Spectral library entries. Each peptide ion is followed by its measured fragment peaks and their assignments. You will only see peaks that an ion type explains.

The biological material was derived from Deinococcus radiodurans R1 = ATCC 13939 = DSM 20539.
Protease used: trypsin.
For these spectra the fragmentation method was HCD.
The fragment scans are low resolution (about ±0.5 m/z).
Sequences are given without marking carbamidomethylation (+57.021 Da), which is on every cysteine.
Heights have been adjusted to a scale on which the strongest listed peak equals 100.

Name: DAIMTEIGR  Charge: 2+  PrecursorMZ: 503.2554
159.15 = 39 (a2)
169.14 = 10 (b2-H2O)
175.22 = 21 (y1)
187.18 = 23 (b2)
232.25 = 76 (y2)
288.21 = 10 (y5^2+)
300.20 = 19 (b3)
345.32 = 25 (y3)
474.33 = 15 (y4)
575.45 = 78 (y5)
576.38 = 19 (y5 isotope)
688.40 = 11 (y6-H2O)
706.45 = 100 (y6)
707.46 = 24 (y6 isotope)
819.54 = 12 (y7)
Probability correct: 0.99

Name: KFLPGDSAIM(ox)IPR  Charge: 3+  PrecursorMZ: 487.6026
175.23 = 18 (y1)
272.31 = 59 (y2)
385.39 = 83 (y3)
386.39 = 21 (y3 isotope)
389.30 = 27 (b3)
532.41 = 100 (y4)
533.40 = 27 (y4 isotope)
640.47 = 17 (b6-H2O)
645.47 = 53 (y5)
816.56 = 57 (b8)
Probability correct: 0.99

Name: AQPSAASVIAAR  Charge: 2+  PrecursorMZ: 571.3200
157.16 = 8 (y1-H2O)
172.22 = 3 (a2)
175.15 = 8 (y1)
183.11 = 20 (b2-NH3)
200.19 = 21 (b2)
317.28 = 5 (y3)
430.34 = 6 (y4)
471.96 = 36 (y10^2+)
529.46 = 5 (y5)
616.48 = 15 (y6)
617.55 = 3 (y6 isotope)
687.56 = 10 (y7)
688.53 = 4 (y7 isotope)
758.57 = 15 (y8)
759.69 = 3 (y8 isotope)
807.58 = 3 (b9-H2O)
808.55 = 7 (b9-NH3)
809.43 = 3 (b9-NH3 isotope)
845.62 = 27 (y9)
846.64 = 4 (y9 isotope)
924.66 = 4 (y10-H2O)
942.69 = 100 (y10)
943.71 = 21 (y10 isotope)
Probability correct: 0.99

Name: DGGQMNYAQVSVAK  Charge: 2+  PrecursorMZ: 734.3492
129.12 = 45 (y1-H2O)
147.06 = 54 (y1)
173.12 = 35 (b2)
212.12 = 24 (b3-H2O)
218.24 = 51 (y2)
230.10 = 31 (b3)
317.21 = 46 (y3)
358.10 = 52 (b4)
404.25 = 91 (y4)
631.62 = 25 (y6)
702.58 = 67 (y7)
749.39 = 25 (b7-NH3)
865.62 = 100 (y8)
866.57 = 28 (y8 isotope)
979.70 = 98 (y9)
980.63 = 32 (y9 isotope)
1110.82 = 65 (y10)
1111.92 = 55 (y10 isotope)
Probability correct: 0.99

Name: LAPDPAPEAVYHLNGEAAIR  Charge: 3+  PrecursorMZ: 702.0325
157.20 = 22 (a2 or y1-H2O)
175.14 = 23 (y1)
185.16 = 49 (b2)
430.39 = 25 (y4)
514.39 = 25 (y14^3+)
616.48 = 33 (y6)
730.62 = 48 (y7)
770.76 = 86 (y14^2+)
843.60 = 23 (y8)
854.65 = 100 (y16^2+)
960.74 = 20 (y18^2+)
980.54 = 39 (y9)
1143.82 = 37 (y10)
Probability correct: 0.99